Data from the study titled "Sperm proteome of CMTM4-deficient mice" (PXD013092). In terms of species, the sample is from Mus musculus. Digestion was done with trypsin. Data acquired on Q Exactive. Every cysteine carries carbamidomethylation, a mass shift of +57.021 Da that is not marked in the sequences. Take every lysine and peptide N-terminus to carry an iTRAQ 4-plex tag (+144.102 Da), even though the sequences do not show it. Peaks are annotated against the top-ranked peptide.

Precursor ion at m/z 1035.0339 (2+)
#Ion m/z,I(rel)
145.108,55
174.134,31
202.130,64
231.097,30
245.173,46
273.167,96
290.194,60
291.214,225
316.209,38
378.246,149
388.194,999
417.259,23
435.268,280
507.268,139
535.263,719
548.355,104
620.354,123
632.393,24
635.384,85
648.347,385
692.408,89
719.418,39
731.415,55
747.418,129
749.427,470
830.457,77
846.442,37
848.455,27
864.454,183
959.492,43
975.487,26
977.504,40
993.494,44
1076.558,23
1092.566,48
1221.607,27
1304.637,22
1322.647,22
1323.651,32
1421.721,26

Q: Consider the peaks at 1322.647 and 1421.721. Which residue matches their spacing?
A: Gap 99.074: valine (V), residue mass 99.068.

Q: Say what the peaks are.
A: cleaved tag = 145.108 | a1 = 174.134 | b1 = 202.130 | TE internal = 231.097 | a2 = 245.173 | b2 = 273.167 | y1 = 291.214 | y2 = 378.246 | b3 = 388.194 | y3-H2O = 417.259 | y3 = 435.268 | a4 = 507.268 | b4 = 535.263 | y4 = 548.355 | a5 = 620.354 | y5 = 635.384 | b5 = 648.347 | y6 = 692.408 | a6 = 719.418 | y7-H2O = 731.415 | b6 = 747.418 | y7 = 749.427 | b7-H2O = 830.457 | y8-H2O = 846.442 | b7 = 848.455 | y8 = 864.454 | b8-H2O = 959.492 | y9-H2O = 975.487 | b8 = 977.504 | y9 = 993.494 | y10 = 1092.566 | y11 = 1221.607 | y12-H2O = 1304.637 | y12 = 1322.647 | y12 iso1 = 1323.651 | y13 = 1421.721

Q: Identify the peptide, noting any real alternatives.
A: GADFLVTEVEN[Deamidated]GGSLGSK [0.99]

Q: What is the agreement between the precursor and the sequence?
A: m/z calculated: 1035.0357. Resulting error: -1.7 ppm.